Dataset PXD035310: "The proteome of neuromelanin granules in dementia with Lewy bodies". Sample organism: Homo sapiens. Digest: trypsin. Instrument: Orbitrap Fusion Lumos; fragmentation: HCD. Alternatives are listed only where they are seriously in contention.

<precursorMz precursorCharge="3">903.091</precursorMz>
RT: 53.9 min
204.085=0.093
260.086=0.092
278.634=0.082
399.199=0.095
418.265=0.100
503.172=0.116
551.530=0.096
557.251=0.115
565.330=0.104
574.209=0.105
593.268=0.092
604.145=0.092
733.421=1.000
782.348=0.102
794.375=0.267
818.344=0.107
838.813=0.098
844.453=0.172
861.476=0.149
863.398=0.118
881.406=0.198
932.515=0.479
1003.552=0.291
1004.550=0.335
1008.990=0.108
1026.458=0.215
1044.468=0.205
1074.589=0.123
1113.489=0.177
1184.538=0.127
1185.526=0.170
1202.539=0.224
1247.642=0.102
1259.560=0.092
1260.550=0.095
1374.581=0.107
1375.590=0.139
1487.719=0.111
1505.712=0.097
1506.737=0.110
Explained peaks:
mz,ion
418.27,y4
565.33,y5
733.42,y7
861.48,y8
932.52,y9
1003.55,y10
1074.59,y11
1505.71,y16
794.38,b8
881.41,b9
1044.47,b10
1202.54,b12
1259.56,b13
1374.58,b14
844.45,y8-NH3
863.40,b9-H2O
1026.46,b10-H2O
1113.49,b11-H2O
557.25,b11-H2O 2+
260.09,int(SGD)
1004.55,y10 13C
1375.59,b14 13C
Ranked matches:
#1 [+57.0215]-VVHASGDASYSAGDSGDAAAQPAFTGIK - 20%
#2 VVH[+57.0215]ASGDASYSAGDSGDAAAQPAFTGIK - 10%
#3 something else - 70%
Too few site-determining ions to place the modification firmly.
Neutral mass: 2706.251 Da